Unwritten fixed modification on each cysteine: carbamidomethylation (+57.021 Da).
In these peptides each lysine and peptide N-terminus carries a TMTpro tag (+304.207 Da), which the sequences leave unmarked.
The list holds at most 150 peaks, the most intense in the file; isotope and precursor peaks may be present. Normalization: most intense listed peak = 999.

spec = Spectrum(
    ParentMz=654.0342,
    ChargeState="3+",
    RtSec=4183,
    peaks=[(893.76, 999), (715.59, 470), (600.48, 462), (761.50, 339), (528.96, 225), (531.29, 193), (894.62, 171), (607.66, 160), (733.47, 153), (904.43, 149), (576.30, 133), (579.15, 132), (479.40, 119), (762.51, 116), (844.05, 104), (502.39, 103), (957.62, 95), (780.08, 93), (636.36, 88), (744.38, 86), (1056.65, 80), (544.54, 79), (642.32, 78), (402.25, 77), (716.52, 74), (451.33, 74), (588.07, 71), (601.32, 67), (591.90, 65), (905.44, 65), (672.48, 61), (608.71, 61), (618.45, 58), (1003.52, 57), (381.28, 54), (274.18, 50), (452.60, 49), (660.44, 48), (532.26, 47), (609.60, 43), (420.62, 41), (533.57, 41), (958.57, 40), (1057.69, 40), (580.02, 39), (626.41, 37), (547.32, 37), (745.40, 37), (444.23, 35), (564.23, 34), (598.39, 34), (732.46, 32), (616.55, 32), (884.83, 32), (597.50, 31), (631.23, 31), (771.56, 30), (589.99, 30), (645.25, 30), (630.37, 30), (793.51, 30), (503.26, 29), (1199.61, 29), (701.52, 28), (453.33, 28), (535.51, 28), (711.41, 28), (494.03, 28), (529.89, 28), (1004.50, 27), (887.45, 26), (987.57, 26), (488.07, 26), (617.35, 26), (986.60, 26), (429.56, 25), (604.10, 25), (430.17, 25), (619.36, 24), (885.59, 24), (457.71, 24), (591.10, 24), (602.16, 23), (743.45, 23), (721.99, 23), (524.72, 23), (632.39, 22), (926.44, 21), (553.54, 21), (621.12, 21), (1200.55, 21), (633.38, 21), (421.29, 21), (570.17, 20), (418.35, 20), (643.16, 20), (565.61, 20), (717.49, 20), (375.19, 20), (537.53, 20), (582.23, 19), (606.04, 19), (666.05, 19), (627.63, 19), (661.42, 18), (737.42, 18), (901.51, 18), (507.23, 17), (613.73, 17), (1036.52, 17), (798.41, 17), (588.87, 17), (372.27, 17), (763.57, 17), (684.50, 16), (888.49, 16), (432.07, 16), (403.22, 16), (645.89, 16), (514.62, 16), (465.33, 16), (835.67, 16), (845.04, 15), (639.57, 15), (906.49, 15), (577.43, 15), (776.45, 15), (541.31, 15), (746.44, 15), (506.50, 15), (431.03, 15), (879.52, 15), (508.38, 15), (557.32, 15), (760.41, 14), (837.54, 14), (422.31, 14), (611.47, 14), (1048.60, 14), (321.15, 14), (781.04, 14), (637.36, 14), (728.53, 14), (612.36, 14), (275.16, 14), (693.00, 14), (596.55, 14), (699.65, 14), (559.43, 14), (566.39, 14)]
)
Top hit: LEITPVVCNVEQVR
Probability correct: 0.99
Elemental formula: C79[13C]7H147N21[15N]2O26S; Theoretical neutral mass: 1959.0784 Da; Error: +1.2 ppm; Share of listed intensity explained: 55%; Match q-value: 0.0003; Source protein: Dachshund homolog 1 (DACH1, Q9UI36); Position in protein: 236-249; Protein's organism: Homo sapiens; Precursor neutral mass: 1959.081 Da
Labelled peaks: y2 274.18; y3 402.25; y3+i 403.22; b1 418.35; b6^2 479.40; y8^2 502.39; b7^2 528.96; y4 531.29; y4+i 532.26; b2 547.32; y10^2 600.48; y5 630.37; b3 660.44; b3+i 661.42; b10^2 715.59; a4 733.47; b4-H2O 743.45; y6 744.38; y6+i 745.40; b4 761.50; b4+i 762.51; b11^2 780.08; b12^2 844.05; b13^2 893.76; y7 904.43; y7+i 905.44; b6 957.62; b6+i 958.57; y8 1003.52; y8+i 1004.50; b7 1056.65; b7+i 1057.69; y10 1199.61; y10+i 1200.55

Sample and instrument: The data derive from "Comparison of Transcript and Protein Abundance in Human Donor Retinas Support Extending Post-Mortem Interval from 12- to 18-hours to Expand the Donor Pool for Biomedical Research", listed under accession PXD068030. The sample originates from Homo sapiens. Sample conditions: material: retina (macular punch inferior to fovea); mixed in multiplex: post-mortem interval 12 h and 18 h, 7 donors; fraction: high pH fraction 23% acetonitrile. Cleaved with trypsin. Setup: Orbitrap Eclipse, CID. MS2 resolution: low (0.5 m/z tolerance).